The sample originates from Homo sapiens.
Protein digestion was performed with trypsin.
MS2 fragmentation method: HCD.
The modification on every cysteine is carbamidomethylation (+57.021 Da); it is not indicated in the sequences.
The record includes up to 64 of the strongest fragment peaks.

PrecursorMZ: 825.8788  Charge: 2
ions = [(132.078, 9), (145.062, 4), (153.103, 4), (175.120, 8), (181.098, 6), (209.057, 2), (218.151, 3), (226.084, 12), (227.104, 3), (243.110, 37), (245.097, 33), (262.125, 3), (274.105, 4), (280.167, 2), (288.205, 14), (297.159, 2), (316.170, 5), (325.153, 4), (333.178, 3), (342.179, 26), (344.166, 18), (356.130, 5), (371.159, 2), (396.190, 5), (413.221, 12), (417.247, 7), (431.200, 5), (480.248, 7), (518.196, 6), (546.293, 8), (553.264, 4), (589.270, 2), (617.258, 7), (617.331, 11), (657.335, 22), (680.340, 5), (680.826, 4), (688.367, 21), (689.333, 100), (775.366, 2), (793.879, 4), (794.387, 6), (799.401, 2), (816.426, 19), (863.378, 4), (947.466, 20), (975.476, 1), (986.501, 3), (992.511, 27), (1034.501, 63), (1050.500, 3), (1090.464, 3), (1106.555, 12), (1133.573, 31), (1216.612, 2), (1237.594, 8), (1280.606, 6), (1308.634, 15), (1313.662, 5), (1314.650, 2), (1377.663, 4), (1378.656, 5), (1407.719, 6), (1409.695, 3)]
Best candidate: SGEPM[+15.9949]VSMQAAEEIR [high]
Calculated mass: 1649.7389 Da
Precursor error: +2.5 ppm
Intensity explained: 65%
Species: Homo sapiens
Observed mass: 1649.743 Da
Annotated peaks:
b2 145.062
y1 175.120
internal-EP 227.104
internal-PM[+15.9949] 245.097
b3 274.105
y2 288.205
internal-PM[+15.9949]V 344.166
b4 371.159
y3 417.247
internal-PM[+15.9949]VS 431.200
b5 518.196
y4 546.293
b6-64 553.264
a6 589.270
b6 617.258
y5 617.331
y12-64(2+) 657.335
y12-17(2+) 680.826
y6 688.367
y12(2+) 689.333
precursor-64(2+) 793.879
precursor-64(2+) iso1 794.387
y7-17 799.401
y7 816.426
y8 947.466
y9 1034.501
y10 1133.573
y11-64 1216.612
y11 1280.606
y12-64 1313.662
y12 1377.663
y12 iso1 1378.656